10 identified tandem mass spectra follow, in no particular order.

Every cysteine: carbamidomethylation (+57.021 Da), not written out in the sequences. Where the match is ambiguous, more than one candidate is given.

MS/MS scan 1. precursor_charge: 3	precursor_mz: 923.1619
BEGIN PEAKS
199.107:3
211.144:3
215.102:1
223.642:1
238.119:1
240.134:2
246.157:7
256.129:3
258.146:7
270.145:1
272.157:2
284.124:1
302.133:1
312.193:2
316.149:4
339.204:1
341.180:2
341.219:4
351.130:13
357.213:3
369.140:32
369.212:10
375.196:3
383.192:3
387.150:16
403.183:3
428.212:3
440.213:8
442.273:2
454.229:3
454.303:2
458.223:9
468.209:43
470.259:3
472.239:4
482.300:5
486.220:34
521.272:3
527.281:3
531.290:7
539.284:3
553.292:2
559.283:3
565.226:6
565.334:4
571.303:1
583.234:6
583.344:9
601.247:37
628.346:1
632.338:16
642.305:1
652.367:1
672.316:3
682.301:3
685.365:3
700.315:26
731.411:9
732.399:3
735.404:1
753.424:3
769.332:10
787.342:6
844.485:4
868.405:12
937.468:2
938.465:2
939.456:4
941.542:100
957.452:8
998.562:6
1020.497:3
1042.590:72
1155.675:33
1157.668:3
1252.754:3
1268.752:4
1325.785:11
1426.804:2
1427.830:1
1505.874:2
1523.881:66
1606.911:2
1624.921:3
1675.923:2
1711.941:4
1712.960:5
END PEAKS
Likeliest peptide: [Gln->pyro-Glu]-QSSTVDVSVAVSTPTGLITPIVTGVEAR - high, 99%
Theoretical neutral mass: 2766.4651 Da
Intensity explained: 84%
Cleavages seen: 21 of 27
Stretches of unproven order: Q1-T4, V9-A10, G24-V25, A27-R28
Peaks accounted for:
246.16  y2 +AR
375.20  y3 +E
531.29  y5 +GV
632.34  y6 +T
731.41  y7 +V
844.49  y8 +I
941.54  y9 +P
1042.59  y10 +T
1155.68  y11 +I
1268.75  y12 +L
1325.79  y13 +G
1426.80  y14 +T
1523.88  y15 +P
1624.92  y16 +T
1711.94  y17 +S
387.15  b4
486.22  b5 +V
601.25  b6 +D
700.32  b7 +V
787.34  b8 +S
957.45  b10 +VA
1505.87  y15-H2O
1606.91  y16-H2O
369.14  b4-H2O
468.21  b5-H2O
583.23  b6-H2O
682.30  b7-H2O
769.33  b8-H2O
868.41  b9-H2O
939.46  b10-H2O
458.22  a5
672.32  a7
199.11  int. TP
211.14  int. PI
215.10  int. VD
238.12  int. PTG-H2O
240.13  int. SVA-H2O
256.13  int. PTG
258.15  int. SVA
284.12  int. DVS-H2O
302.13  int. DVS
312.19  int. ITP
316.15  int. TVD
357.21  int. VSVA
369.21  int. PTGL
403.18  int. STVD
482.30  int. PTGLI
583.34  int. PTGLIT

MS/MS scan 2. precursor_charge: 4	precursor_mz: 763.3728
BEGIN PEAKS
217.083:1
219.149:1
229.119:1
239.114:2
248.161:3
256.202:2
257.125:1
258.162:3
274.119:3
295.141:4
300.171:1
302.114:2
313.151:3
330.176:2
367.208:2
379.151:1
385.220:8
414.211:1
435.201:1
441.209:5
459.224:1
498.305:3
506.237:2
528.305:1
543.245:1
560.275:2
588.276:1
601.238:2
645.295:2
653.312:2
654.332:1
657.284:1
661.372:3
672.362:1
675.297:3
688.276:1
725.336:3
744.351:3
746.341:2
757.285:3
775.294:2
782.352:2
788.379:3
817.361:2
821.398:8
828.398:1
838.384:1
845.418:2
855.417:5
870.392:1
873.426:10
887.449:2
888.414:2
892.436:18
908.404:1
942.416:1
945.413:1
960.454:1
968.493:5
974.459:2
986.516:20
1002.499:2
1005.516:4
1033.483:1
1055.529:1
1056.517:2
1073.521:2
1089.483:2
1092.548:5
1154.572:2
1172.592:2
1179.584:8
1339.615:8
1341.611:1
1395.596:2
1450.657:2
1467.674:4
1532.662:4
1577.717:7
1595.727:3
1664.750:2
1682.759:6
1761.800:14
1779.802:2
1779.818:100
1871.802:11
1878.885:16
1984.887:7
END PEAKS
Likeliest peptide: VVLDTGSSNLWVPSQQCSSIACYLHTK - high, 99%
Theoretical neutral mass: 3049.4637 Da
Intensity explained: 73%
Cleavages seen: 19 of 26
Stretches of unproven order: V1-T5, G6-S7, S8-N9, T26-K27
Peaks accounted for:
248.16  y2 +TK
385.22  y3 +H
498.31  y4 +L
661.37  y5 +Y
821.40  y6 +C
892.44  y7 +A
1005.52  y8 +I
1092.55  y9 +S
1179.58  y10 +S
1339.62  y11 +C
1467.67  y12 +Q
1595.73  y13 +Q
1682.76  y14 +S
1779.82  y15 +P
1878.89  y16 +V
528.31  b5
672.36  b7 +GS
873.43  b9 +SN
986.52  b10 +L
1172.59  b11 +W
367.21  y3-H2O
1450.66  y12-NH3
725.34  y12-H2O++
1577.72  y13-H2O
1664.75  y14-H2O
1761.80  y15-H2O
855.42  b9-H2O
217.08  int. DT
229.12  int. LD
239.11  int. HT
257.13  int. QQ
295.14  int. PSQ-H2O
300.17  int. LW
313.15  int. PSQ
414.21  int. NLW
441.21  int. PSQQ
601.24  int. PSQQC
688.28  int. PSQQCS

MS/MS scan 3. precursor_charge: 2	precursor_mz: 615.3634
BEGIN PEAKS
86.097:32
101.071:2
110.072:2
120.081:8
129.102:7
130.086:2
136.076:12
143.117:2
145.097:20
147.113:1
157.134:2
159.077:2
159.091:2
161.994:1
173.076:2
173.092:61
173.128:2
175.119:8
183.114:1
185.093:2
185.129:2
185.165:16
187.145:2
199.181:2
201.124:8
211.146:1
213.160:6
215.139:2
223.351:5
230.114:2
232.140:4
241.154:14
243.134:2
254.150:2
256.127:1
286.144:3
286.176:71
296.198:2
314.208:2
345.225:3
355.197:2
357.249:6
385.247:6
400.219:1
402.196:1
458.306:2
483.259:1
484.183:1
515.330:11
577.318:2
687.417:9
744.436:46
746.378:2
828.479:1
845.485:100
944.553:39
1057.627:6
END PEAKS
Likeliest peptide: TALVTGATGLLGR - high, 99%
Theoretical neutral mass: 1228.7139 Da
Intensity explained: 84%
Cleavages seen: 10 of 12
Stretches of unproven order: T1-A2, A7-T8
Peaks accounted for:
175.12  y1 +R
232.14  y2 +G
345.23  y3 +L
458.31  y4 +L
515.33  y5 +G
687.42  y7 +AT
744.44  y8 +G
845.49  y9 +T
944.55  y10 +V
173.09  b2 +TA
286.18  b3 +L
385.25  b4 +V
145.10  a2
357.25  a4
157.13  int. AL-CO
159.08  int. TG
173.13  int. VT-CO
183.11  int. VT-H2O
185.13  int. AL
185.17  int. LV-CO
201.12  int. VT
213.16  int. LV
230.11  int. TGA
296.20  int. LVT-H2O
314.21  int. LVT
86.10  Imm-L/I

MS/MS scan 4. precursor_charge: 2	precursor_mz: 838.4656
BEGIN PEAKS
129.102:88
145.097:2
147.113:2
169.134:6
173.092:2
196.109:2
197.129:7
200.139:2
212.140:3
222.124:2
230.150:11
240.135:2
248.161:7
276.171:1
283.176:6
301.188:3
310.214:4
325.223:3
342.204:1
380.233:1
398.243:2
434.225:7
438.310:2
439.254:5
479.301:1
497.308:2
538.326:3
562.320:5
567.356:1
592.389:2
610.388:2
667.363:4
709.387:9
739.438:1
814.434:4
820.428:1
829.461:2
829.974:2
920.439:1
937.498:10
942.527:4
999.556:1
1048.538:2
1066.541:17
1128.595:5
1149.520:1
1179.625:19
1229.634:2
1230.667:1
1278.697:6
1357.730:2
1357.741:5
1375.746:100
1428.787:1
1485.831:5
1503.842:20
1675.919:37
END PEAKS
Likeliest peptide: ATKPVIEVEFKGETK - high, 99%
Theoretical neutral mass: 1674.9192 Da
Intensity explained: 91%
Cleavages seen: 11 of 14
Stretches of unproven order: A1-T2, V8-E9, G12-E13
Peaks accounted for:
147.11  y1 +K
248.16  y2 +T
434.23  y4 +GE
562.32  y5 +K
709.39  y6 +F
937.50  y8 +VE
1066.54  y9 +E
1179.63  y10 +I
1278.70  y11 +V
1375.75  y12 +P
1503.84  y13 +K
173.09  b2 +AT
301.19  b3 +K
398.24  b4 +P
497.31  b5 +V
610.39  b6 +I
739.44  b7 +E
129.10  y1-H2O
230.15  y2-H2O
1048.54  y9-H2O
1357.74  y12-H2O
1485.83  y13-H2O
283.18  b3-H2O
380.23  b4-H2O
479.30  b5-H2O
145.10  a2
829.46  precursor-H2O++
1675.92  precursor
169.13  int. PV-CO
197.13  int. PV
276.17  int. FK
310.21  int. PVI
325.22  int. KPV
342.20  int. VIE
438.31  int. KPVI
439.25  int. PVIE
538.33  int. PVIEV
667.36  int. PVIEVE

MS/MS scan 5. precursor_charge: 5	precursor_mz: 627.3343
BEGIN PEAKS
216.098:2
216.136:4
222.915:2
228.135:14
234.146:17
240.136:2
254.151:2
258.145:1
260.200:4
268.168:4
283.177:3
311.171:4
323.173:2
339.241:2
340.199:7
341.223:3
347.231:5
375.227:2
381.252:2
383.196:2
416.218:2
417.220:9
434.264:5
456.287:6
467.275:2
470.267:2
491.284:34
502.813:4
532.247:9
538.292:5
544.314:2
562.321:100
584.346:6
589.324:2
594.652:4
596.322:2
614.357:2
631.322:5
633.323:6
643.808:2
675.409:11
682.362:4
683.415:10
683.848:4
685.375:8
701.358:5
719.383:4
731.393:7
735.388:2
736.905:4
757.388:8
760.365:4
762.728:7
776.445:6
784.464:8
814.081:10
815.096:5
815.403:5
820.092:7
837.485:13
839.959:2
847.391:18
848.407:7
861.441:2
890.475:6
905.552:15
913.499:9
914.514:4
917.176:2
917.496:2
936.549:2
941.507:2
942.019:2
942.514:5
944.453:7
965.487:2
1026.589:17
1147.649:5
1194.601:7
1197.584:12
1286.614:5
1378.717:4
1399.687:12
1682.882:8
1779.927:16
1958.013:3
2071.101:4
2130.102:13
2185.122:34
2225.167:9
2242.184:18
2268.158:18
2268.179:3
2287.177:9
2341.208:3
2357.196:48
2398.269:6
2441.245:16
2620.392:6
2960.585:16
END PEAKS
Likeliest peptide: TAPNKFEALAAHDAIVQAHGSLNTLAGSLSK - fairly high, 90%
Theoretical neutral mass: 3131.6364 Da
Intensity explained: 40%
Cleavages seen: 13 of 30
Stretches of unproven order: T1-A2, P3-N4, K5-H12, A14-H19, G20-S21, L22-N23, S30-K31
Peaks accounted for:
234.15  y2 +SK
347.23  y3 +L
434.26  y4 +S
491.28  y5 +G
562.32  y6 +A
675.41  y7 +L
776.45  y8 +T
1147.65  y12
941.51  y19++
917.18  y27+++
2960.59  y29 +PN
683.85  b13++
2130.10  b21
2357.20  b23 +LN
820.09  b24+++ +T
216.14  y2-H2O
544.31  y6-H2O
839.96  y17-NH3++
2225.17  b22-H2O
2441.25  b24-NH3
216.10  int. AGS
240.14  int. GSL-H2O
258.15  int. GSL
340.20  int. PNK
341.22  int. IVQ
416.22  int. SLNT

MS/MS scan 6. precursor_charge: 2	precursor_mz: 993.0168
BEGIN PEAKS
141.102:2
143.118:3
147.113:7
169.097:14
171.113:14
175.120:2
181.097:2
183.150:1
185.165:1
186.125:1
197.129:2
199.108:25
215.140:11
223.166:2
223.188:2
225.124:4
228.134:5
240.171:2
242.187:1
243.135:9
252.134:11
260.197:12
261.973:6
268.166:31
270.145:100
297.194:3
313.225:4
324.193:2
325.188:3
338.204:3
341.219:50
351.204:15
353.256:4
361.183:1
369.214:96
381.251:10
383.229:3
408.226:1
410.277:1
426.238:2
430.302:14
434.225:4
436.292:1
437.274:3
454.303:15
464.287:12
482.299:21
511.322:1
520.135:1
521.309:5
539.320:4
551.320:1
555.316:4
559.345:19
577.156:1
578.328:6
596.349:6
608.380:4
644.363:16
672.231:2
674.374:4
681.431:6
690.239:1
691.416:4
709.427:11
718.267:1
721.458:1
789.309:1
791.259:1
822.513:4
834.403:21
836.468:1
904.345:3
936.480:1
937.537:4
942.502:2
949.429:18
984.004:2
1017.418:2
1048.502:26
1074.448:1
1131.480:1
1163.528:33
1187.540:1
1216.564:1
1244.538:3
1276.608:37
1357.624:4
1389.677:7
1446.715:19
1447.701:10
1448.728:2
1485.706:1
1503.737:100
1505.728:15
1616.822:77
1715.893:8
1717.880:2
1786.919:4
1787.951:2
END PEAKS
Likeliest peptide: TPAVIGGLLDVDCDEGIIK - high, 99%
Theoretical neutral mass: 1984.0187 Da
Intensity explained: 83%
Cleavages seen: 16 of 18
Stretches of unproven order: G7-L8, G16-I17
Peaks accounted for:
147.11  y1 +K
260.20  y2 +I
430.30  y4 +GI
559.35  y5 +E
674.37  y6 +D
834.40  y7 +C
949.43  y8 +D
1048.50  y9 +V
1163.53  y10 +D
1276.61  y11 +L
1446.72  y13 +GL
1503.74  y14 +G
1616.82  y15 +I
1715.89  y16 +V
1786.92  y17 +A
942.50  y18++ +P
199.11  b2 +TP
270.15  b3 +A
369.21  b4 +V
482.30  b5 +I
539.32  b6 +G
709.43  b8 +GL
822.51  b9 +L
937.54  b10 +D
242.19  y2-H2O
181.10  b2-H2O
252.13  b3-H2O
351.20  b4-H2O
464.29  b5-H2O
521.31  b6-H2O
578.33  b7-H2O
691.42  b8-H2O
171.11  a2
341.22  a4
454.30  a5
511.32  a6
681.43  a8
984.00  precursor-H2O++
141.10  int. PA-CO
169.10  int. PA
228.13  int. IGG
268.17  int. PAV
381.25  int. PAVI
520.14  int. DCDE

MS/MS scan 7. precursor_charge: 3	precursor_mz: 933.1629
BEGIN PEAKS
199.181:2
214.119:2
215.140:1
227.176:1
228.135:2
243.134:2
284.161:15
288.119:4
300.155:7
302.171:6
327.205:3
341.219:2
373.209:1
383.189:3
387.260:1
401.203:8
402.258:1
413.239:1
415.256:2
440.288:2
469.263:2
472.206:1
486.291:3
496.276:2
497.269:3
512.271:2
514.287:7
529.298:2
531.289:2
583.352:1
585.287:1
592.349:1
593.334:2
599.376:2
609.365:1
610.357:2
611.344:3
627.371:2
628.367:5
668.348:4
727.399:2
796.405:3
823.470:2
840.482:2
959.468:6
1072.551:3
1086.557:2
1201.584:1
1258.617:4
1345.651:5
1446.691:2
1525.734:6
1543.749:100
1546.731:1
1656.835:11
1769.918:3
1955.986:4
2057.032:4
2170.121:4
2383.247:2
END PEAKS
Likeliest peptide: STLINVLTGELIPTSGEIYQHENIR - high, 99%
Theoretical neutral mass: 2796.4658 Da
Intensity explained: 84%
Cleavages seen: 17 of 24
Stretches of unproven order: S1-L3, G9-E10, G16-E17, E22-R25
Peaks accounted for:
531.29  y4
668.35  y5 +H
796.41  y6 +Q
959.47  y7 +Y
1072.55  y8 +I
1258.62  y10 +GE
1345.65  y11 +S
1446.69  y12 +T
1543.75  y13 +P
1656.84  y14 +I
1769.92  y15 +L
1955.99  y17 +GE
2057.03  y18 +T
2170.12  y19 +L
302.17  b3 +STL
415.26  b4 +I
529.30  b5 +N
628.37  b6 +V
1525.73  y13-H2O
284.16  b3-H2O
512.27  b5-NH3
610.36  b6-H2O
611.34  b6-NH3
387.26  a4
199.18  int. LI-CO
214.12  int. NV
215.14  int. TL
227.18  int. LI
228.14  int. IN
243.13  int. EL
288.12  int. TGE
300.16  int. GEL
327.21  int. INV
341.22  int. LIN
401.20  int. LTGE
413.24  int. GELI
440.29  int. LINV
472.21  int. PTSGE
585.29  int. PTSGEI

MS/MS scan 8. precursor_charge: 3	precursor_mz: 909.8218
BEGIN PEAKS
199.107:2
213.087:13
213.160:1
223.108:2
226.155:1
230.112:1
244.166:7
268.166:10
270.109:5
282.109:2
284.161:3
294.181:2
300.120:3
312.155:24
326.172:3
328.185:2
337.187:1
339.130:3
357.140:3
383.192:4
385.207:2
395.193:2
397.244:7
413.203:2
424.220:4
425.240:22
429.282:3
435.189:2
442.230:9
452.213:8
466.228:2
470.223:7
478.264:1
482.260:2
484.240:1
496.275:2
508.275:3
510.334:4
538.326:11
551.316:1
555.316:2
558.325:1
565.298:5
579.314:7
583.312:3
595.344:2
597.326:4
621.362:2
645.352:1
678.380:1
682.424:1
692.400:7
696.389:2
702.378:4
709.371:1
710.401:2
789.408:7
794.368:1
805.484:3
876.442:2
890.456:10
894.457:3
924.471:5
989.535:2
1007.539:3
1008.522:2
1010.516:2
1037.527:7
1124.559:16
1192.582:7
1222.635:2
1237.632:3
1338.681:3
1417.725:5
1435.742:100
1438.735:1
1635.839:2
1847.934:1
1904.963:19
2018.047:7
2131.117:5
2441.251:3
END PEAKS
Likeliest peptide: ATLPDVLIGPDSIPTLSFTSGSEGKPK - high, 99%
Theoretical neutral mass: 2726.4378 Da
Intensity explained: 74%
Cleavages seen: 17 of 26
Stretches of unproven order: A1-V6, P10-D11, S12-I13, G24-K25, P26-K27
Peaks accounted for:
244.17  y2 +PK
429.28  y4 +GK
558.33  y5 +E
645.35  y6 +S
702.38  y7 +G
789.41  y8 +S
890.46  y9 +T
1037.53  y10 +F
1124.56  y11 +S
1237.63  y12 +L
1338.68  y13 +T
1435.74  y14 +P
1635.84  y16 +SI
1847.93  y18 +PD
924.47  y18++
1904.96  y19 +G
2018.05  y20 +I
2131.12  y21 +L
597.33  b6
710.40  b7 +L
226.16  y2-H2O
1417.73  y14-H2O
709.37  y14-H2O++
268.17  b3-H2O
579.31  b6-H2O
692.40  b7-H2O
805.48  b8-H2O
199.11  int. PT
213.09  int. PD
213.16  int. VL
270.11  int. GPD
282.11  int. PDS-H2O
300.12  int. PDS
312.16  int. PDV
326.17  int. LPD
328.19  int. DVL
357.14  int. GPDS
383.19  int. IGPD
413.20  int. PDSI
425.24  int. LPDV
538.33  int. PDVLI
595.34  int. PDVLIG

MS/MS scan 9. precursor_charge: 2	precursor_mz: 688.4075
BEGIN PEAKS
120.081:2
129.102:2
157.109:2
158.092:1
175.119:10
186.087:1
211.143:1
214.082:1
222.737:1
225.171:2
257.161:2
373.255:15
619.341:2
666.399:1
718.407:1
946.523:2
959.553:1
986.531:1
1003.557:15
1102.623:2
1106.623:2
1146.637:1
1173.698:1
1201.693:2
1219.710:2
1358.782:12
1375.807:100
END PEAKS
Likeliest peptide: RLFGVTTLDVVR - high, 99%
Theoretical neutral mass: 1374.7983 Da
Intensity explained: 85%
Cleavages seen: 6 of 11
Stretches of unproven order: G4-D9
Peaks accounted for:
175.12  y1 +R
373.26  y3 +VV
959.55  y9
1106.62  y10 +F
1219.71  y11 +L
1003.56  b9
1102.62  b10 +V
1201.69  b11 +V
157.11  y1-H2O
158.09  y1-NH3
257.16  y2-NH3
986.53  b9-NH3
1173.70  a11
1375.81  precursor
120.08  Imm-F

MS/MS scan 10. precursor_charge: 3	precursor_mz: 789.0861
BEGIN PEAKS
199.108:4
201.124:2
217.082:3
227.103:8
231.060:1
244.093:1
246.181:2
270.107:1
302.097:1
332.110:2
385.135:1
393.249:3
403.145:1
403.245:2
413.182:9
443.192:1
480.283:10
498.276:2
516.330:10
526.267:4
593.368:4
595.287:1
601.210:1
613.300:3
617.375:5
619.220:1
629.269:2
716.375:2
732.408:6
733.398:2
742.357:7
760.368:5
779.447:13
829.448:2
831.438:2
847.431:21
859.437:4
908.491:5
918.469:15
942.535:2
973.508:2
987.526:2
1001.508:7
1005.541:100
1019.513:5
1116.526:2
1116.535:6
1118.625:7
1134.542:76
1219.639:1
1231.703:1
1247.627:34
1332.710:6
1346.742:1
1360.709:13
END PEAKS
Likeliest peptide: RVFITDDATDLIPEWLSFVK - high, 99%
Theoretical neutral mass: 2364.2365 Da
Intensity explained: 92%
Cleavages seen: 16 of 19
Stretches of unproven order: R1-F3, V19-K20
Peaks accounted for:
246.18  y2 +VK
393.25  y3 +F
480.28  y4 +S
593.37  y5 +L
779.45  y6 +W
908.49  y7 +E
1005.54  y8 +P
1118.63  y9 +I
1231.70  y10 +L
1346.74  y11 +D
403.25  b3 +RVF
516.33  b4 +I
617.38  b5 +T
732.41  b6 +D
847.43  b7 +D
918.47  b8 +A
1019.51  b9 +T
1134.54  b10 +D
1247.63  b11 +L
1360.71  b12 +I
987.53  y8-H2O
1001.51  b9-H2O
1116.54  b10-H2O
1219.64  a11
1332.71  a12
199.11  int. PE-CO
201.12  int. LS
217.08  int. TD
227.10  int. PE
231.06  int. DD
302.10  int. DDA
332.11  int. TDD
403.15  int. TDDA
413.18  int. PEW
526.27  int. IPEW
613.30  int. PEWLS
760.37  int. PEWLSF

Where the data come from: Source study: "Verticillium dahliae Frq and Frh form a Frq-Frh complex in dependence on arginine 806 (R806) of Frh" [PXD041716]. In terms of species, the sample is from Verticillium dahliae JR2. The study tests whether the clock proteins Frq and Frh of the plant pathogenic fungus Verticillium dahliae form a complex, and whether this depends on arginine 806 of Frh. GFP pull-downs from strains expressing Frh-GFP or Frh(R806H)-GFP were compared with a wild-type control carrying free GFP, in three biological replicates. Mycelia grown 2 days in simulated xylem medium in light; GFP-trap pull-down; chloroform-methanol extraction; trypsin digestion with RapiGest; StageTip cleanup; LC-MS/MS on Q Exactive HF (HCD); MaxQuant/Perseus label-free analysis. Digestion protease: trypsin. Data acquired on Q Exactive HF. The peak lists were processed by MaxQuant, which moves fragments of known charge to their 1+ m/z.